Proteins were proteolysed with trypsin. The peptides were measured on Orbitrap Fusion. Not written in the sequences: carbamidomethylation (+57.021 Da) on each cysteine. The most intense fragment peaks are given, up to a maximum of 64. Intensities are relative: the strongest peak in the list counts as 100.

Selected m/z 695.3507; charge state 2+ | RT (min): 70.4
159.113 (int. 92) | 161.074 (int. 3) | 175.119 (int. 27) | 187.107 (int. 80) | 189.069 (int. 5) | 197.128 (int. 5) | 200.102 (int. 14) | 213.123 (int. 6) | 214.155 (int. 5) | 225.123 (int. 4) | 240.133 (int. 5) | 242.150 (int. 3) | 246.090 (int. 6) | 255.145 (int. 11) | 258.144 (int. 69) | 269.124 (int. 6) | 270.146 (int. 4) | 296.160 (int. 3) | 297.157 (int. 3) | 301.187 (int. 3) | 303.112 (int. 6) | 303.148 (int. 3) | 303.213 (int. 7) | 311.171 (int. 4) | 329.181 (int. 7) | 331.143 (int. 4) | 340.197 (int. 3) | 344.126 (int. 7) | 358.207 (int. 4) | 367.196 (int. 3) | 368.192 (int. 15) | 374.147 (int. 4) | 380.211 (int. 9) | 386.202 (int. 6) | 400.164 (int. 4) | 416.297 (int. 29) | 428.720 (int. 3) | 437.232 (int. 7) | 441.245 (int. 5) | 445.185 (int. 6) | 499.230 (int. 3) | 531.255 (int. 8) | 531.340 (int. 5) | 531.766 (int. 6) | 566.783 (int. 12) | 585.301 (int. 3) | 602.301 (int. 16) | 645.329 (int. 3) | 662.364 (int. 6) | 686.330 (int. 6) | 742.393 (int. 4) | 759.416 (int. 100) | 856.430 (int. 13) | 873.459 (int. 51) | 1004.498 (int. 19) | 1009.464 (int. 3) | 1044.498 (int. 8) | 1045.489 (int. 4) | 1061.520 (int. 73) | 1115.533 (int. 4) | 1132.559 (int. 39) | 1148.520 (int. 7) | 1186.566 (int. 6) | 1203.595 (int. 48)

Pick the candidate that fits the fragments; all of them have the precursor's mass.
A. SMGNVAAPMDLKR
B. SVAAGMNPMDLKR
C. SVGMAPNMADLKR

Candidate B: SVAAGMNPMDLKR. Ion types: b and y; matched: 6 for A, 18 for B and 6 for C.

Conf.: 99%
Fragment annotation:
ion	m/z
a2	159.113
int GM-CO	161.074
y1	175.119
b2	187.107
int GM	189.069
int AAG	200.102
b3-H2O	240.133
int VAA	242.150
int MN	246.090
b3	258.144
a4	301.187
int GMN	303.112
y2	303.213
b4-H2O	311.171
b4	329.181
int AAGM	331.143
int PMD	344.126
a5	358.207
b5-H2O	368.192
int AGMN	374.147
y6^2	380.211
b5	386.202
int GMNP	400.164
y3	416.297
y7-NH3^2	428.720
y7^2	437.232
b6-H2O	499.230
y10^2	566.783
int PMDLK	585.301
y11^2	602.301
y5	662.364
y6-NH3	742.393
y6	759.416
y7-NH3	856.430
y7	873.459
y8	1004.498
y9-NH3	1044.498
y9	1061.520
y10-NH3	1115.533
y10	1132.559
y11-NH3	1186.566
y11	1203.595